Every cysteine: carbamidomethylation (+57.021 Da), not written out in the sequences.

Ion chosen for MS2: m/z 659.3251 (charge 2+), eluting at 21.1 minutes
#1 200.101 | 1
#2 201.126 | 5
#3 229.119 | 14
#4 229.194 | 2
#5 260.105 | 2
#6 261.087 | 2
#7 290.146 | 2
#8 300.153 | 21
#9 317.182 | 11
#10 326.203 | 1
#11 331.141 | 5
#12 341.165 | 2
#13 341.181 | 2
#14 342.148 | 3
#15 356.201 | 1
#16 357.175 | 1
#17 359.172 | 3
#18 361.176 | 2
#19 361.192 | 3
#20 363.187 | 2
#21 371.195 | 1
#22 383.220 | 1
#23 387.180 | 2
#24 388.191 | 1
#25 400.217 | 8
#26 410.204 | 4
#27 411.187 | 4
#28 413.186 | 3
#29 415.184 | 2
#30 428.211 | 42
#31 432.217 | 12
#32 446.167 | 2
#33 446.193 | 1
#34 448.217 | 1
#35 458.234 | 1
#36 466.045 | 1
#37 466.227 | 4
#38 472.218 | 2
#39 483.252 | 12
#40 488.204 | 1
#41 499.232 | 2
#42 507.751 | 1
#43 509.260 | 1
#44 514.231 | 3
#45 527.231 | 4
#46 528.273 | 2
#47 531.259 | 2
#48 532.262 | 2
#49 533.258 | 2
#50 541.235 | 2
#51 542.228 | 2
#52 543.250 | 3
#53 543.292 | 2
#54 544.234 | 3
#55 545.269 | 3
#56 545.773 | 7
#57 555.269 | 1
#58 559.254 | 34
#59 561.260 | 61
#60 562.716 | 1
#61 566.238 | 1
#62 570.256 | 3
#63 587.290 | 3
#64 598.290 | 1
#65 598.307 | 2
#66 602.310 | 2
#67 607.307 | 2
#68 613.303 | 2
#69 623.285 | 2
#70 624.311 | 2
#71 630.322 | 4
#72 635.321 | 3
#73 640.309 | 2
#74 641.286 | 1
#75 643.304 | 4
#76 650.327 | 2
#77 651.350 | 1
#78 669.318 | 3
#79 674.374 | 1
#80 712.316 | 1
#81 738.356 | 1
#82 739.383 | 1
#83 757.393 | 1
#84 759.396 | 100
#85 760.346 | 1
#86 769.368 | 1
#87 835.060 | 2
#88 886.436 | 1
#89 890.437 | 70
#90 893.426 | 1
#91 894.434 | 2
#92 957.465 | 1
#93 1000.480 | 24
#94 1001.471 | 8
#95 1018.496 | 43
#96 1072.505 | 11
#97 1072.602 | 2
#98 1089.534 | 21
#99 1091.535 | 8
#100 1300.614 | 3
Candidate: DLAQMVVEAADR [near certain, 99%]
Precursor error: -2.9 ppm | Explained intensity: 78% | Bond coverage: 8 of 11 | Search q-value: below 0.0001 | Taxon: Akkermansia muciniphila | Neutral mass: 1316.636 Da | Residues whose order the peaks leave open: D1-L2, D11-R12
Peak identities: 200.10 -> AQ internal, 201.13 -> a2, 229.12 -> b2, 260.11 -> QM internal, 290.15 -> y2, 300.15 -> b3, 331.14 -> AQM internal, 359.17 -> QMV internal, 361.18 -> y3, 371.20 -> y7-H2O++, 400.22 -> a4, 410.20 -> b4-H2O, 411.19 -> b4-NH3, 428.21 -> b4, 432.22 -> y4, 531.26 -> a5, 541.24 -> b5-H2O, 542.23 -> b5-NH3, 543.25 -> y5-H2O, 544.23 -> y5-NH3, 545.27 -> y10++, 559.25 -> b5, 561.26 -> y5, 640.31 -> b6-H2O, 641.29 -> b6-NH3, 643.30 -> y6-NH3, 650.33 -> prec-H2O++, 739.38 -> b7-H2O, 757.39 -> b7, 759.40 -> y7, 886.44 -> b8, 890.44 -> y8, 957.47 -> b9, 1000.48 -> y9-H2O, 1001.47 -> y9-NH3, 1018.50 -> y9, 1072.51 -> y10-NH3, 1089.53 -> y10

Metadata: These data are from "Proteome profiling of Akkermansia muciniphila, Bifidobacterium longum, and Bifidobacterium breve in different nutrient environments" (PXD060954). The sample was sourced from Akkermansia muciniphila ATCC BAA-835. Sample conditions: strain: ATCC BAA-835; treatment: monoculture; medium: BHI base medium; material: cell pellet; time: 24 h. The proteins were cleaved with trypsin. The instrument used was timsTOF Pro.